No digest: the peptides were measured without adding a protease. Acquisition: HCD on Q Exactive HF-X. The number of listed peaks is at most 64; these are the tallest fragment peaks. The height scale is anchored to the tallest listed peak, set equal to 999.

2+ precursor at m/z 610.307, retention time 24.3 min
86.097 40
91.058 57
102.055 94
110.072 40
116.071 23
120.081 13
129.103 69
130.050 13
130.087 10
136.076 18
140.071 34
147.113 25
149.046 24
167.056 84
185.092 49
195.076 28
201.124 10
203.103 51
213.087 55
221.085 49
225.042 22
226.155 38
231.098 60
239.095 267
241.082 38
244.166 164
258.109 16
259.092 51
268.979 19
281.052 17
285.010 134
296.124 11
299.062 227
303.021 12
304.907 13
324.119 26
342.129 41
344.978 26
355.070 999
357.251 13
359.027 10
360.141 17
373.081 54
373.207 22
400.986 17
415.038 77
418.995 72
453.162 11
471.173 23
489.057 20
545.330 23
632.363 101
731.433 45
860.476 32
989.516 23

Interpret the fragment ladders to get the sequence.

The precursor at m/z 610.307, charge 2+, has a neutral mass of 1218.599 Da.

Beginning at water plus a proton (19.018), read the y ions from the C-terminus:
y1 147.113: +128.095 = K
y2 244.166: +97.053 = P
y3 357.251: +113.085 = L/I
y5 545.330: +188.079 = tentatively G + M, or S + T, order unknown
y6 632.363: +87.033 = S
y7 731.433: +99.070 = V
y8 860.476: +129.043 = E
y9 989.516: +129.040 = E
The last y ion falls 230.09 short of MH+, which corresponds to tentatively E + T, or M + V, order unknown

Here is the b series, read from the N-terminus and starting from a proton (1.007):
b2 231.098: +230.091 = tentatively E + T, or M + V, order unknown
b3 360.141: +129.043 = E

The steps fix (230.091 Da)EEVS(188.079 Da)LPK, where a mass stands for residues that they leave open. L = Leu or Ile.

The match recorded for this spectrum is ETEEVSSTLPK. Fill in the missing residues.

The gap of 230.091 is ET, calculated 230.090.
The gap of 188.079 is ST, calculated 188.080.
The whole peptide comes to 1218.598 Da, against 1218.599 measured.

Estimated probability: 99%
Annotated peaks: {"244.166": "y2", "632.363": "y6", "102.055": "a1", "129.103": "y1-18", "231.098": "b2", "213.087": "b2-18", "203.103": "a2", "731.433": "y7", "342.129": "b3-18", "86.097": "imm L/I", "226.155": "y2-18", "860.476": "y8", "147.113": "y1", "471.173": "b4-18", "545.330": "y5", "989.516": "y9", "360.141": "b3", "357.251": "y3", "130.087": "y1-17"}